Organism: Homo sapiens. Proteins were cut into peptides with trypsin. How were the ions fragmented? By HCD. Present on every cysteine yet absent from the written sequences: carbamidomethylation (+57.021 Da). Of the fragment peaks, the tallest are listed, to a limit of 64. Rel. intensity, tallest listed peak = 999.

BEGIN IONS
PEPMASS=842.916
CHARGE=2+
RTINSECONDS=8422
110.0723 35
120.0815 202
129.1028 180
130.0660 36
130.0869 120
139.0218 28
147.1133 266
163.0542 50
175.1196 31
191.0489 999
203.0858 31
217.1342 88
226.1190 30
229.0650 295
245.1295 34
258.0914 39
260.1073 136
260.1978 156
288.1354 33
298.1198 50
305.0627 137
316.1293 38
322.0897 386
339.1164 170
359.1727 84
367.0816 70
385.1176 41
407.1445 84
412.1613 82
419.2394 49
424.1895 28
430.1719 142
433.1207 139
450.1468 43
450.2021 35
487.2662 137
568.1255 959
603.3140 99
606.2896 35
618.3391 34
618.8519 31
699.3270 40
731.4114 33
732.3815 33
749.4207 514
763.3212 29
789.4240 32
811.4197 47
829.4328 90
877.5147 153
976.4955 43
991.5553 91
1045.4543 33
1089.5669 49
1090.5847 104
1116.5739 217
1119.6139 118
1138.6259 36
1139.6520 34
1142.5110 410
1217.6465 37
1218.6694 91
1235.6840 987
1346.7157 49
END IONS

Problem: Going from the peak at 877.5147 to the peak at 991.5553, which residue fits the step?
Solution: It works out to 114.0406, which fits asparagine (N) (residue mass 114.0429).

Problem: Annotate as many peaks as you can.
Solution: immonium F = 120.0815; y1-H2O = 129.1028; y1-NH3 = 130.0869; y1 = 147.1133; a1 = 163.0542; b1 = 191.0489; internal PF-CO = 217.1342; internal QP = 226.1190; internal PF = 245.1295; b2-CH4SO = 258.0914; internal MQ = 260.1073; y2 = 260.1978; b2 = 322.0897; internal PFN = 359.1727; b3-NH3 = 433.1207; b3 = 450.1468; internal PFNK = 487.2662; internal PSGTFI = 603.3140; y11 2+ = 618.3391; y7-H2O = 731.4114; y7 = 749.4207; y8 = 877.5147; y9 = 991.5553; y10 = 1138.6259; y11 = 1235.6840; y12-NH3 = 1346.7157

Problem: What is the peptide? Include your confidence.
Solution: [+43.0058]-M[+15.9949]MQPFNKPSGTFIK
Reliability: 85%
Lower-ranked matches: [+43.0058]-MM[+15.9949]QPFNKPSGTFIK, probability 15%
The site of the modification is ambiguous.

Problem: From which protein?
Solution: DBIRD complex subunit ZNF326 (ZNF326, Q5BKZ1), residues 241 to 254.

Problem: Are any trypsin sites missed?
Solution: No, none.

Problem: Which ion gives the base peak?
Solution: The ion b1 gives the peak at m/z 191.0489; it corresponds to the first residue (M), charge 1+.